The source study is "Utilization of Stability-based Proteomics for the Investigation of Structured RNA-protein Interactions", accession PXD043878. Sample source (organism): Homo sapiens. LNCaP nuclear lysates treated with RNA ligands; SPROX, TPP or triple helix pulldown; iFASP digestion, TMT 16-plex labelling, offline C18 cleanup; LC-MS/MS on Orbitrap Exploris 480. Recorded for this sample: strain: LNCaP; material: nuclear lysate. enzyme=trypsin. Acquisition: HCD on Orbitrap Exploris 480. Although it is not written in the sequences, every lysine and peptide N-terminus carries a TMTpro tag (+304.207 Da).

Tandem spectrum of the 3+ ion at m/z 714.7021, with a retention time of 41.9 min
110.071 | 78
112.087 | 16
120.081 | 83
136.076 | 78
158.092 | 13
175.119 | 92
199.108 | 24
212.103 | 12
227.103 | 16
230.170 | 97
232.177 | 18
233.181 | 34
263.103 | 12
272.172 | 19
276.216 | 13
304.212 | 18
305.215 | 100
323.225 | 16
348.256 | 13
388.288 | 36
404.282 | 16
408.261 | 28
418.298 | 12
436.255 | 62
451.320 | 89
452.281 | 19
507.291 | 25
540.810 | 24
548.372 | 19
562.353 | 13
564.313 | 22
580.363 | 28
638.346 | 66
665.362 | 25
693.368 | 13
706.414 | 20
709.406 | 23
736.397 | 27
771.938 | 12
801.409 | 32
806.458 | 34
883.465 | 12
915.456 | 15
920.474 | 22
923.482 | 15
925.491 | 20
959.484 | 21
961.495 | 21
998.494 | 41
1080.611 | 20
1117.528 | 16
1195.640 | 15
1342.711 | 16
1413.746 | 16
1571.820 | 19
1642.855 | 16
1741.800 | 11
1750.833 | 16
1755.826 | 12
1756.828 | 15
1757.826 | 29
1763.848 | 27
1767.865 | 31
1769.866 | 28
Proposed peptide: MAGTAFDFENM[Oxidation]KR [very strong]
PTMs: oxidation on M11
Elemental formula: C81[13C]14H150N20[15N]4O27S2
Calculated monoisotopic mass: 2141.0895 Da
Mass error: -2.3 ppm
Bonds covered: 9 of 12
Protein: Rab GDP dissociation inhibitor alpha (GDI1, P31150)
Species: Homo sapiens
Precursor neutral mass: 2141.084 Da
Residues the ladder does not order: F8-M11
Fragment matches: y1 = 175.119, y2^2 = 304.212, b1 = 436.255, b2 = 507.291, b3 = 564.313, b4 = 665.362, b5 = 736.397, b6 = 883.465, b7 = 998.494, y1-NH3 = 158.092, y6-CH4SO = 1080.611, y7-CH4SO = 1195.640, y8-CH4SO = 1342.711, y9-CH4SO = 1413.746, y11-CH4SO = 1571.820, y12-CH4SO = 1642.855, a1 = 408.261, precursor-CH4SO^3 = 693.368, imm. R-NH3 = 112.087, imm. F = 120.081, tag ion = 305.215